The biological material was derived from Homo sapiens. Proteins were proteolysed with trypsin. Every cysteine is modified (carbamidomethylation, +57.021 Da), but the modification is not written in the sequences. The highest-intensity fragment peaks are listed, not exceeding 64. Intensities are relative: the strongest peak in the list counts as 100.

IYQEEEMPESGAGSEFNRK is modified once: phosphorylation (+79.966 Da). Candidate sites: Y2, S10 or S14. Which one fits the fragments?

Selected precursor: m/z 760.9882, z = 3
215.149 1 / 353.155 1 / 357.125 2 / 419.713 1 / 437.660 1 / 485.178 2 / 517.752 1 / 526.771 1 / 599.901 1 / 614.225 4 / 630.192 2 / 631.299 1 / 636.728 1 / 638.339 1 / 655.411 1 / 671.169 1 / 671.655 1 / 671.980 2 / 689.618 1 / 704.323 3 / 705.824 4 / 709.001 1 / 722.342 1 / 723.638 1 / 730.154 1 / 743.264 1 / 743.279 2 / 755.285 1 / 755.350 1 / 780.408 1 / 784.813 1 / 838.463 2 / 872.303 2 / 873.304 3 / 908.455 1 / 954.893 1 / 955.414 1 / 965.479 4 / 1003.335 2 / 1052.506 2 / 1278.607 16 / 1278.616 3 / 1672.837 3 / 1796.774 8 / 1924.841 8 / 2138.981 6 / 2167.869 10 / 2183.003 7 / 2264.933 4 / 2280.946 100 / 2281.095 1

site: Y2 | peptide: IY[+79.9663]QEEEMPESGAGSEFNRK. Take y12 at 1278.607, y16 at 1796.774 and y17 at 1924.841: this evidence fits Y2 and not S10. Checked against y12 at 1278.607, y16 at 1796.774 and y17 at 1924.841: Y2 fits, no fit for S14.

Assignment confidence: 99%
Fragment matches:
y6	780.408
y8 +AG	908.455
y9 +G	965.479
y10 +S	1052.506
y12 +PE	1278.607
y16	1796.774
y17 +Q	1924.841
y18 +Y[+79.9663]	2167.869
b2 +IY[+79.9663]	357.125
b3 +Q	485.178
b4 +E	614.225
b5 +E	743.264
b6 +E	872.303
b7 +M	1003.335
y10-H2O^2+	517.752
y12-NH3^2+	631.299
prec	2280.946